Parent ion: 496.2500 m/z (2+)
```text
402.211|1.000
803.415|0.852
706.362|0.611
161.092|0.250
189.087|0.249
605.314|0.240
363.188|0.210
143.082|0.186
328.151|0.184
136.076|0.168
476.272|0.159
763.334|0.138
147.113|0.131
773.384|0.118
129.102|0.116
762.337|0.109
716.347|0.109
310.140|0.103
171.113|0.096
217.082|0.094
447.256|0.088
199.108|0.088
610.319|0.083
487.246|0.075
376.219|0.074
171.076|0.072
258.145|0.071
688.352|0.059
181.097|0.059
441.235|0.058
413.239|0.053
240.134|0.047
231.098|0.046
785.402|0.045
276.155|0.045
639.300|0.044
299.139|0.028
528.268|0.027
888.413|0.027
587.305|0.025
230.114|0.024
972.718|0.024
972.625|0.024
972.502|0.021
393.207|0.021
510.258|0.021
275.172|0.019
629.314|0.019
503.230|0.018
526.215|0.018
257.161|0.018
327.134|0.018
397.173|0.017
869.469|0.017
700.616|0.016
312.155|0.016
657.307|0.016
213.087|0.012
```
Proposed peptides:
1) STPTEISEK (99%)
Mods: none | Molecular formula: C41H70N10O18 | Precursor error: -1.5 ppm | Bond coverage: 7 of 8 | Protein: Dynein heavy chain (SS50377_14661, V6LX80) | Taxon: Spironucleus salmonicida | Residues whose order the peaks leave open: S1-T2
Peak identities:
| m/z | ion |
|---|---|
| 129.102 | y1-H2O |
| 147.113 | y1 |
| 161.092 | a2 |
| 171.076 | b2-H2O |
| 171.113 | internal TP-CO |
| 181.097 | internal TP-H2O |
| 189.087 | b2 |
| 199.108 | internal TP |
| 213.087 | internal TE-H2O |
| 231.098 | internal TE |
| 258.145 | a3 |
| 276.155 | y2 |
| 310.140 | internal PTE-H2O |
| 328.151 | internal PTE |
| 363.188 | y3 |
| 393.207 | y7-H2O(2+) |
| 402.211 | y7(2+) |
| 441.235 | internal PTEI |
| 476.272 | y4 |
| 487.246 | prec-H2O(2+) |
| 528.268 | internal PTEIS |
| 587.305 | y5-H2O |
| 605.314 | y5 |
| 629.314 | b6 |
| 657.307 | internal PTEISE |
| 688.352 | y6-H2O |
| 706.362 | y6 |
| 716.347 | b7 |
| 785.402 | y7-H2O |
| 803.415 | y7 |
Looks chimeric with: TDYYATQK (2+, m/z 495.23): b2 217.082, y2 275.172, y3 376.219, y4 447.256, y5 610.319, y6 773.384, y7 888.413

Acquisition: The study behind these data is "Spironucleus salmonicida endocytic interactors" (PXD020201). The specimen is from Spironucleus salmonicida. Sample conditions: extract: native anti-HA co-immunoprecipitation eluate. The proteins were cleaved with trypsin. Mass spectrometer used: Orbitrap Fusion Lumos.